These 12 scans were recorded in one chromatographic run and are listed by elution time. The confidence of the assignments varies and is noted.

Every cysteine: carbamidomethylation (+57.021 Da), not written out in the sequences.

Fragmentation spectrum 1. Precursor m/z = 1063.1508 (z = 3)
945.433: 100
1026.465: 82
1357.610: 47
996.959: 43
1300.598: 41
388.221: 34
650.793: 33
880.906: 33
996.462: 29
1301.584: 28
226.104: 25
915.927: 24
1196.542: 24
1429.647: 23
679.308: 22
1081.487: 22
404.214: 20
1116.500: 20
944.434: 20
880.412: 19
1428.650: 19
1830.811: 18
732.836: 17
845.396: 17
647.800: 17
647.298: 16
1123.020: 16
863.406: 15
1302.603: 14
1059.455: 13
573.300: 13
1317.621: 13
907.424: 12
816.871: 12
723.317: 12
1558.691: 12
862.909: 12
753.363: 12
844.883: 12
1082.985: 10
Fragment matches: no ion series assigned
Best candidate: unidentified

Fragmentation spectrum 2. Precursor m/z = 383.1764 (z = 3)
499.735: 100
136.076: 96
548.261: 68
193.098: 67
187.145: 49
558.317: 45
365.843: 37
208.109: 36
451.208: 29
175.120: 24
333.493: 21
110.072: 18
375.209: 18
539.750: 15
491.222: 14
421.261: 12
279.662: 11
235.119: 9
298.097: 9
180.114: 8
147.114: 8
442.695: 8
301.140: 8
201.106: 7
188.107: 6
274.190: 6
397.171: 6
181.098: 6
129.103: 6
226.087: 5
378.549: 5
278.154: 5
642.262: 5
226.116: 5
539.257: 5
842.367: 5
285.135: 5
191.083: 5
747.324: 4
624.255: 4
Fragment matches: 147.114 (y1), 278.154 (y2), 375.209 (y3), 188.107 (y3++), 298.097 (b2), 397.171 (b3), 642.262 (b6), 129.103 (y1-H2O), 624.255 (b6-H2O), 110.072 (immonium H)
Best candidate: CHVTGSMPMK
Probability correct: 70%
Alternative assignments: none

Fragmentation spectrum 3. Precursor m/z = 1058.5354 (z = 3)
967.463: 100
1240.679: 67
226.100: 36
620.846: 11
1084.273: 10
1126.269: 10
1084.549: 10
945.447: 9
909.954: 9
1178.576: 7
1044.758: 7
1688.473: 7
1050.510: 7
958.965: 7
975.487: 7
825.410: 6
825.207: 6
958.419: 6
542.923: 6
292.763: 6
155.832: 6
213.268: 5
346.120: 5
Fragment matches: no ion series assigned
Best candidate: unknown

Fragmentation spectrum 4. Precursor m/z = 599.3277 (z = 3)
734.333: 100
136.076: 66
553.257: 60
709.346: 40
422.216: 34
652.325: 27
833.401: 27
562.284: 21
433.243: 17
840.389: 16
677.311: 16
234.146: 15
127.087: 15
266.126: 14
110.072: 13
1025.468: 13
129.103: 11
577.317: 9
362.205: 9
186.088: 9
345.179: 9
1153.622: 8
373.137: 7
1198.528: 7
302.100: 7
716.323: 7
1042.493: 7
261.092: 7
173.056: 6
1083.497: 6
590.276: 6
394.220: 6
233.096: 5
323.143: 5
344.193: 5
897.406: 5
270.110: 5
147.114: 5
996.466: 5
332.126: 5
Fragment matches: 147.114 (y1), 1153.622 (y10), 577.317 (y10++), 261.092 (b2), 332.126 (b3), 129.103 (y1-H2O), 233.096 (a2)
Best candidate: MEAVIVPKEEAPQVQK
Probability correct: 55%
Alternative assignments: none

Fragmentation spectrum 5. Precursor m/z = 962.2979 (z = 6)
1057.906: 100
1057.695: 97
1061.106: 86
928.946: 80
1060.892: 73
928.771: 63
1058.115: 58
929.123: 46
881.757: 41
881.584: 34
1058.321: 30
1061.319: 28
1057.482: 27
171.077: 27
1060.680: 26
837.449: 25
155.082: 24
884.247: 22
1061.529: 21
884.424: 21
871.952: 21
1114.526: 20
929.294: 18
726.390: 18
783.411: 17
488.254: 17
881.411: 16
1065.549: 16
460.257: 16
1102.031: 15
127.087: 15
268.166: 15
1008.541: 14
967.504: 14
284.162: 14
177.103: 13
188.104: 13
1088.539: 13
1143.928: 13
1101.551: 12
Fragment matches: no ion series assigned
Best candidate: none found

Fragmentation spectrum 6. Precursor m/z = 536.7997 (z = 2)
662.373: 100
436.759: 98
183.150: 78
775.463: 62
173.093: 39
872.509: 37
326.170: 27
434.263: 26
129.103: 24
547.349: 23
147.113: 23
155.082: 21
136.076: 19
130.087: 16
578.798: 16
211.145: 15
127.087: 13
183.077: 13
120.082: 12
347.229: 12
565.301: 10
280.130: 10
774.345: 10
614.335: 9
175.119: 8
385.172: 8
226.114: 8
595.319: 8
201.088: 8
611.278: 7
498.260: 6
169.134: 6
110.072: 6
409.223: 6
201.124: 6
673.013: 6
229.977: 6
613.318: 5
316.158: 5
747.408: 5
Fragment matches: 147.113 (y1), 347.229 (y3), 434.263 (y4), 547.349 (y5), 662.373 (y6), 775.463 (y7), 872.509 (y8), 436.759 (y8++), 201.088 (b2), 129.103 (y1-H2O), 130.087 (y1-NH3), 183.077 (b2-H2O), 280.130 (b3-H2O), 173.093 (a2), 183.150 (internal PI-CO), 201.124 (internal LS), 211.145 (internal PI), 326.170 (internal PID), 613.318 (internal PIDLSS)
Best candidate: EAPIDLSSIK
Probability correct: 99%
Alternative assignments: none

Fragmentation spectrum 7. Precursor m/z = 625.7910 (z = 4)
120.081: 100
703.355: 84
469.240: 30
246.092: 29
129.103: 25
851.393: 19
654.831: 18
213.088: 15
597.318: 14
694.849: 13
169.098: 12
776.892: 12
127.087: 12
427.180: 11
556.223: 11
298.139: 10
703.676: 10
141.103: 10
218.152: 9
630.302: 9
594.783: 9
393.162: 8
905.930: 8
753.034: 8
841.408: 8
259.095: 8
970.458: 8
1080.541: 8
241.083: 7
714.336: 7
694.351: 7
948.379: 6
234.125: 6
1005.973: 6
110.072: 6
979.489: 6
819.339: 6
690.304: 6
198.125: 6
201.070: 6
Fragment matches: 218.152 (y2), 714.336 (y6), 851.393 (y7), 979.489 (y8), 1080.541 (y9), 597.318 (y10++), 654.831 (y11++), 703.355 (y12++), 469.240 (y12+++), 776.892 (y13++), 841.408 (y14++), 905.930 (y15++), 970.458 (y16++), 1005.973 (y17++), 246.092 (b2), 393.162 (b3), 690.304 (b6), 819.339 (b7), 948.379 (b8), 129.103 (y1-H2O), 694.351 (y12-H2O++), 694.849 (y12-NH3++), 141.103 (internal PA-CO), 169.098 (internal PA), 213.088 (internal PD), 241.083 (internal EE-H2O), 259.095 (internal EE), 298.139 (internal PAE), 556.223 (internal PAEEE), 110.072 (immonium H), 120.081 (immonium F)
Best candidate: MNFPAEEEFPDLTKHNNHMAK
Probability correct: 99%
Alternative assignments: none

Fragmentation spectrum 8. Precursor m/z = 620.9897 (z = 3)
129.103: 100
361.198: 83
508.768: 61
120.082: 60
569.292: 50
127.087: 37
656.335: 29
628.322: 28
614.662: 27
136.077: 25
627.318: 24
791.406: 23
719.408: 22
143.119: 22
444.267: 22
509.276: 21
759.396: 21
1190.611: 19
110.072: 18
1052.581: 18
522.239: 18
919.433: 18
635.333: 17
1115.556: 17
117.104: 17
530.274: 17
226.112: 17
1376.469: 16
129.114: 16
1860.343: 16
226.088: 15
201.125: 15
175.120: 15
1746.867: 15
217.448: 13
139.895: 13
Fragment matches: no ion series assigned
Best candidate: no peptide assigned

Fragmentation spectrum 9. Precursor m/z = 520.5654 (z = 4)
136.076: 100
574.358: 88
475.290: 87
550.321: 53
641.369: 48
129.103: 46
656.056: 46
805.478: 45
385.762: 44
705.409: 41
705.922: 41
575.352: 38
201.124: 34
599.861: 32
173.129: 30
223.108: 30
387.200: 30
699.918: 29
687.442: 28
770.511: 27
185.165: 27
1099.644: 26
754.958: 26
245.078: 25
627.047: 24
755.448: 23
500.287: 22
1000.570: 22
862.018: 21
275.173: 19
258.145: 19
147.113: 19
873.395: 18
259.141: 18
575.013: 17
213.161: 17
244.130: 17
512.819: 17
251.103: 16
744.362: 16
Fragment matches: 512.819 (y9++), 641.369 (y12++), 705.409 (y13++), 754.958 (y14++), 805.478 (y15++), 862.018 (y16++), 575.013 (y16+++), 627.047 (y18+++), 656.056 (y19+++), 201.124 (b2), 258.145 (b3), 173.129 (a2), 244.130 (internal SGV)
Best candidate: LSGVLTVKAGEPIRIEAGLR
Probability correct: 90%
Alternative assignments: none

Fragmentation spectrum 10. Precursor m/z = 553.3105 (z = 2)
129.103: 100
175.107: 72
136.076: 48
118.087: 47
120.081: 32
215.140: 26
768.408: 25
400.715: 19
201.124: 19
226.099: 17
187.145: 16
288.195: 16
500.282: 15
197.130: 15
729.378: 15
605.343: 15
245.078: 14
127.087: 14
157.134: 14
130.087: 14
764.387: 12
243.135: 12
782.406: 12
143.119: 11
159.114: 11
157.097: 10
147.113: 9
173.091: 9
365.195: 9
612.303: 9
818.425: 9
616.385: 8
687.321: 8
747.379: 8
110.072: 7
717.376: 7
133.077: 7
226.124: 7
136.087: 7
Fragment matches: 118.087 (y1), 175.107 (y2), 288.195 (y3), 215.140 (b2), 747.379 (b8), 818.425 (b9), 157.097 (y2-H2O), 197.130 (b2-H2O), 729.378 (b8-H2O), 187.145 (a2)
Best candidate: ITSSGSLTALGV
Probability correct: 85%
Alternative assignments: none

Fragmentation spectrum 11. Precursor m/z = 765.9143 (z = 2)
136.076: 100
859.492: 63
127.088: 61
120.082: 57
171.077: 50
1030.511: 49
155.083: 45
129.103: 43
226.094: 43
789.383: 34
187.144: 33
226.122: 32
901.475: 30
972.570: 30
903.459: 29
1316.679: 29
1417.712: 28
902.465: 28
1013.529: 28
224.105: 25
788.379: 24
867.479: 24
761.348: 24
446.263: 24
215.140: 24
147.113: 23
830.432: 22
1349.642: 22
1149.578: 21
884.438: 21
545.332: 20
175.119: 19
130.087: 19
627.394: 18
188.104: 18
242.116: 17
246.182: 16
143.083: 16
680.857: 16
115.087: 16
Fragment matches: 147.113 (y1), 246.182 (y2), 446.263 (y4), 545.332 (y5), 859.492 (y8), 972.570 (y9), 1316.679 (y12), 1417.712 (y13), 215.140 (b2), 129.103 (y1-H2O), 130.087 (y1-NH3), 187.144 (a2)
Best candidate: ITDNDLNSIVAEVK
Probability correct: 90%
Alternative assignments: none

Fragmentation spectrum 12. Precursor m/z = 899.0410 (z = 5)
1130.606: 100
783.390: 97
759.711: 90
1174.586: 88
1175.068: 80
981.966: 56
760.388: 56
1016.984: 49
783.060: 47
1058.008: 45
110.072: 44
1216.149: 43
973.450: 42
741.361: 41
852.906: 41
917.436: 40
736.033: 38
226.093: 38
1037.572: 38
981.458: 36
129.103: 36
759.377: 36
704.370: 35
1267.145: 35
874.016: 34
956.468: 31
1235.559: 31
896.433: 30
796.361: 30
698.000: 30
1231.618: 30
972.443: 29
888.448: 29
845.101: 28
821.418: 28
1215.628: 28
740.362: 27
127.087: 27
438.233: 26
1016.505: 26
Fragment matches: 704.370 (y7), 956.468 (y9), 698.000 (b18+++), 759.377 (b20+++), 783.060 (b21+++), 972.443 (y17-NH3++), 973.450 (b17-H2O++), 110.072 (immonium H), 759.711 (b20+++ isotope), 783.390 (b21+++ isotope)
Best candidate: KHEAFESDLAAHQDRVEQIAAIAQELNELDYHDAASVNSR
Probability correct: 60%
Alternative assignments: none

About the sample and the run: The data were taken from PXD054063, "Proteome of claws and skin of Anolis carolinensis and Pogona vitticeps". Species listed for the study: Anolis carolinensis and Pogona vitticeps. Sample conditions: material: back skin. Peptides were generated by digestion with trypsin. Acquired on Orbitrap Exploris 480 with HCD.